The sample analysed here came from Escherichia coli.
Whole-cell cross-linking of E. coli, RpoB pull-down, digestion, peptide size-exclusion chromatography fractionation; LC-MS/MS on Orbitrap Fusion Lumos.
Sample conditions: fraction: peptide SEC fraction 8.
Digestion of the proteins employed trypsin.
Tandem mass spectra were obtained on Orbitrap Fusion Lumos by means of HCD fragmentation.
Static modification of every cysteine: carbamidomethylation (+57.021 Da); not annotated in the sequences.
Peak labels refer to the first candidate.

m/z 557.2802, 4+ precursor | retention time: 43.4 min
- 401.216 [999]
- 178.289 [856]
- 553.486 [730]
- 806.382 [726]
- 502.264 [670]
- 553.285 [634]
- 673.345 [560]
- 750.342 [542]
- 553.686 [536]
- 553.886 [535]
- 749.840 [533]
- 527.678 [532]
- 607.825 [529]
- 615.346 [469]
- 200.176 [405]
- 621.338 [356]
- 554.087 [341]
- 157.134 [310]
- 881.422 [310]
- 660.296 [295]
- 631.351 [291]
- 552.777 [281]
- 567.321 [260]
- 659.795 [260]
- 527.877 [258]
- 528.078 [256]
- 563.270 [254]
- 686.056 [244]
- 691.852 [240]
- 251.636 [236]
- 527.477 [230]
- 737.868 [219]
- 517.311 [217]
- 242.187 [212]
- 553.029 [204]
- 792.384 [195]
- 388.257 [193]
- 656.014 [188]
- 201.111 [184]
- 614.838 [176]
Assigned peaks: 401.216 [y3+ +PER]; 201.111 [y3++]; 502.264 [y4+ +T]; 251.636 [y4++]; 615.346 [y5+ +I]; 607.825 [y11++]; 673.345 [y12++ +M]; 737.868 [y13++ +E]; 621.338 [b6+]; 881.422 [b8+ +ME]; 749.840 [b14++]; 806.382 [b15++ +I]; 552.777 [p-H2O++++]; 553.029 [p-NH3++++]; 750.342 [b14++ iso1]
Top hit: AAHEVLMEMGEKDGIITPER
Chance of being right: 0.90
Formula: C94H156N26O32S2
Calculated monoisotopic mass: 2225.0820 Da
Precursor error: +4.3 ppm
Share of listed intensity explained: 44%
Backbone bonds with an ion: 8 of 19
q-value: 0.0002
Protein's organism: Escherichia coli
Observed mass: 2225.092 Da
Order taken from the database: A1-L6, G10-G14, P18-R20